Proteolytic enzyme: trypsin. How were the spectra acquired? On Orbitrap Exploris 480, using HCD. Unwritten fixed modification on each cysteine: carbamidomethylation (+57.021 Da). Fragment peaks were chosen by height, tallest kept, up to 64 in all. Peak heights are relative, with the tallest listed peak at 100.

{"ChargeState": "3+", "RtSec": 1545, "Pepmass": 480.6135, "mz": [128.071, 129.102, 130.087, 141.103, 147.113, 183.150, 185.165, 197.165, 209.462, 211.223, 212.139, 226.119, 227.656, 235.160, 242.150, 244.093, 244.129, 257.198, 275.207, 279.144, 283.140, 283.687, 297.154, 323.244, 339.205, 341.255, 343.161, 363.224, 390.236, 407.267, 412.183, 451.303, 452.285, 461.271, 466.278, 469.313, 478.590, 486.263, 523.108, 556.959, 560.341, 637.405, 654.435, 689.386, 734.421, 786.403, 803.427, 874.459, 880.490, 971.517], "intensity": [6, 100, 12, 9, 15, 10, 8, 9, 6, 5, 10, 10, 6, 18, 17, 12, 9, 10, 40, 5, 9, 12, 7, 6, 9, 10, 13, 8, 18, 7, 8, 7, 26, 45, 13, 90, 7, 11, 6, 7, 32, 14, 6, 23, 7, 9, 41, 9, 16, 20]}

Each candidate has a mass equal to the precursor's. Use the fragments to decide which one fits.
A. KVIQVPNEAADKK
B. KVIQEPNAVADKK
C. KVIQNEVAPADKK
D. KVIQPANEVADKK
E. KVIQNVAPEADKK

Result: D, KVIQPANEVADKK. Matched b and y fragment ions: 9 for A, 11 for B, 9 for C, 16 for D and 9 for E.

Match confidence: high, 99%
Peak assignments:
  147.113 y1 +K
  275.207 y2 +K
  390.236 y3 +D
  461.271 y4 +A
  560.341 y5 +V
  689.386 y6 +E
  803.427 y7 +N
  874.459 y8 +A
  971.517 y9 +P
  486.263 y9++
  341.255 b3 +KVI
  469.313 b4 +Q
  235.160 b4++
  283.687 b5++ +P
  637.405 b6 +A
  880.490 b8 +NE
  129.102 y1-H2O
  130.087 y1-NH3
  257.198 y2-H2O
  786.403 y7-NH3
  323.244 b3-H2O
  451.303 b4-H2O
  452.285 b4-NH3
  734.421 b7-NH3
  226.119 internal-QP
  242.150 internal-IQ
  244.093 internal-NE
  244.129 internal-DK
  283.140 internal-PAN
  297.154 internal-QPA
  339.205 internal-IQP
  343.161 internal-NEV
  412.183 internal-PANE